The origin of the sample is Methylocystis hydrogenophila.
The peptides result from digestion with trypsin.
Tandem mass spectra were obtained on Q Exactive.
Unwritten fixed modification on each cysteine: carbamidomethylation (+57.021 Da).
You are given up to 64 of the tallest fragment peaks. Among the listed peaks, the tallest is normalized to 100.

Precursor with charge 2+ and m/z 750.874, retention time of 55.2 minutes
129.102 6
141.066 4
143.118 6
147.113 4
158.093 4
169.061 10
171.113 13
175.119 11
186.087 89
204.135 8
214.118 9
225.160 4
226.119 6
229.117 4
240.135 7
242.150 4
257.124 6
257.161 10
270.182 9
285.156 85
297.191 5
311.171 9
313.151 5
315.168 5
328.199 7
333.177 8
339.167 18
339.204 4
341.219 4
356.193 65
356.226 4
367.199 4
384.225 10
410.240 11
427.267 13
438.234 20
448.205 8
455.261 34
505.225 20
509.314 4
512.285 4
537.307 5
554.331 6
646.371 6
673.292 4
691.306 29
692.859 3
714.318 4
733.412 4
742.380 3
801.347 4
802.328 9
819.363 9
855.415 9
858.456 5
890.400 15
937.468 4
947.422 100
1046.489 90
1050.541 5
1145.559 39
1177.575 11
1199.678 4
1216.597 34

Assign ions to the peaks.
147.11: y1
204.14: y2
333.18: y3
448.21: y4
505.23: y5
691.31: y6
819.36: y7
890.40: y8
947.42: y9
1046.49: y10
1145.56: y11
1216.60: y12
186.09: b2
285.16: b3
356.19: b4
455.26: b5
554.33: b6
129.10: y1-H2O
315.17: y3-H2O
673.29: y6-H2O
801.35: y7-H2O
169.06: b2-NH3
339.17: b4-NH3
438.23: b5-NH3
537.31: b6-NH3
158.09: a2
257.16: a3
328.20: a4
427.27: a5
143.12: internal VA-CO
171.11: internal VA
214.12: internal NV
257.12: internal GAQ
270.18: internal VAV
384.23: internal NVAV

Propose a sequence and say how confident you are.
ANVAVVGAQWGDEGK
Confidence: 99%

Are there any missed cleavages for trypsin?
Zero missed sites.

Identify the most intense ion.
m/z 947.422 = y9; the last 9 residues (GAQWGDEGK), charge 1+.